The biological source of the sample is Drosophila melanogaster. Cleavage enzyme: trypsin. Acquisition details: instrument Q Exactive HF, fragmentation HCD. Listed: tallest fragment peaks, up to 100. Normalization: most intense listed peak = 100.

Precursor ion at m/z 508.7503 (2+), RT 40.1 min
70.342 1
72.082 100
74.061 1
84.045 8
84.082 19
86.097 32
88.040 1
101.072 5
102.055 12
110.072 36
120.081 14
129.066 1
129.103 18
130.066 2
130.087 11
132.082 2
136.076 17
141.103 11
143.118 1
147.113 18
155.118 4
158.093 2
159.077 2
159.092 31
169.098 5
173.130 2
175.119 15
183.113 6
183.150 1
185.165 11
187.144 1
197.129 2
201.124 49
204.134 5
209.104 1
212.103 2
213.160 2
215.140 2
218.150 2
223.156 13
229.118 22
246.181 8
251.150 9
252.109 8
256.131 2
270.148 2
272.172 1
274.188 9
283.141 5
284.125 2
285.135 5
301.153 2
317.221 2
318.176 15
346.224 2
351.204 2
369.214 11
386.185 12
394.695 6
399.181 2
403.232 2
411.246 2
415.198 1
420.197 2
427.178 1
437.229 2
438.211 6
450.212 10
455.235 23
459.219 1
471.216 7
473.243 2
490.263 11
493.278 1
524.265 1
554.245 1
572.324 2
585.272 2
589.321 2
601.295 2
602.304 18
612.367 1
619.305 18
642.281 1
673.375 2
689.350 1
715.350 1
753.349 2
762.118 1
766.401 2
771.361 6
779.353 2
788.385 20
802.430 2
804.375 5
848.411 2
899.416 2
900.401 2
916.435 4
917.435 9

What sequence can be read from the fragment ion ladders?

Precursor: m/z 508.7503; charge: 2+; neutral mass: 1015.486 Da.

y ions read from the C-terminal end; the starting point is water plus a proton (19.018):
y1 147.113: +128.095 = K
y2 204.134: +57.021 = G
y3 318.176: +114.042 = N
y4 455.235: +137.059 = H
y5 602.304: +147.069 = F
y6 788.385: +186.081 = W
y7 917.435: +129.050 = E
The last y ion falls 99.06 short of MH+, which corresponds to V

b-ion series, N-terminus onward, starting at 1.007 (a proton):
b2 229.118: +228.111 = tentatively D + L/I, or E + V, or M + P, order unknown
b3 415.198: +186.080 = W

Peptide matched to the spectrum: VEWFHNGK, computed mass 1015.488 Da.

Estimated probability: 99%
Fragment matches:
72.082 imm. V
84.045 imm. E-H2O
84.082 imm. K-NH3
102.055 imm. E
110.072 imm. H
120.081 imm. F
129.103 y1-H2O
130.087 y1-NH3
147.113 y1
159.092 imm. W
201.124 a2
204.134 y2
229.118 b2
252.109 int HN
285.135 int FH
301.153 y3-NH3
318.176 y3
386.185 y6-NH3 2+
394.695 y6 2+
399.181 int FHN
415.198 b3
437.229 y4-H2O
438.211 y4-NH3
450.212 y7-H2O 2+
455.235 y4
459.219 y7 2+
471.216 int WFH
585.272 y5-NH3
602.304 y5
771.361 y6-NH3
788.385 y6
899.416 y7-H2O
900.401 y7-NH3
917.435 y7